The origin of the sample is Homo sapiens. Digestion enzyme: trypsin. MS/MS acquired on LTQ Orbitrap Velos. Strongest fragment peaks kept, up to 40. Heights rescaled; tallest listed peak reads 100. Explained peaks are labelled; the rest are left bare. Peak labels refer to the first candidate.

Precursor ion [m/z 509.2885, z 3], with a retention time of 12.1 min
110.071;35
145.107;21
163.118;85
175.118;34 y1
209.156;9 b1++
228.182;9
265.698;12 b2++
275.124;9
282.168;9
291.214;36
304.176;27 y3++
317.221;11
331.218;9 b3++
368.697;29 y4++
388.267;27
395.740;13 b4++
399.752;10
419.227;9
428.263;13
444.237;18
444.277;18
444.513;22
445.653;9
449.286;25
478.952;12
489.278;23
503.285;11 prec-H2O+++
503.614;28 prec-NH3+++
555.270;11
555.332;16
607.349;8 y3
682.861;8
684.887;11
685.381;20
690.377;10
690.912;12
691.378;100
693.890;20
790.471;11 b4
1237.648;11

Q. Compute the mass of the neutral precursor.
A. 1524.844 Da, the result of (m/z minus 1.00728) times 3.

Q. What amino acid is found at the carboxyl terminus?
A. R (arginine).

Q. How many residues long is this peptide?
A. Peptide length = 8 residues.

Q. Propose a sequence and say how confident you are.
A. [iTRAQ4plex]-K[iTRAQ4plex]LMEEC[Carbamidomethyl]K[iTRAQ4plex]R
Match probability: 99%

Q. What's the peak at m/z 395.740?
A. At m/z 395.740 the ion is b4++, which denotes the first 4 residues (KLME), charge 2+.

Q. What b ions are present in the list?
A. b1, b2, b3 and b4.

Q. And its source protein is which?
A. Vesicle-associated membrane protein-associated protein A (VAPA, Q9P0L0), residues 174 to 181.

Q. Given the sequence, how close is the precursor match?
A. Taking 509.2900 as the calculated m/z, the error equals -2.9 ppm.